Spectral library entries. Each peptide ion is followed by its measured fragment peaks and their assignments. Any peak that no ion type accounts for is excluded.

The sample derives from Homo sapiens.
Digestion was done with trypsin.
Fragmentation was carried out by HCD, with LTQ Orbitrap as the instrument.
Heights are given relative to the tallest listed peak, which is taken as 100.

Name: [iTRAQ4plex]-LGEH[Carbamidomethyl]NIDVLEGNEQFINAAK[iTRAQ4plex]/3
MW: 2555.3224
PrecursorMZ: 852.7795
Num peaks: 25
110.071 6 imm H
120.081 21 imm F
145.109 23 intact tag
228.134 4 internal NI
291.215 62 y1
301.114 3 internal EGN
319.673 28 b4++
362.252 45 y2
376.694 41 b5++
430.159 4 internal EGNE
433.237 11 b6++
433.289 33 y3
444.257 24 b3
481.743 4 b7-H2O++
482.238 9 b7-NH3++
490.749 100 b7++
530.306 15 y4-NH3
540.284 5 b8++
547.332 53 y4
610.343 6 a4
638.342 8 b4
660.417 38 y5
752.381 12 b5
807.484 13 y6
865.469 4 b6
ID confidence: strong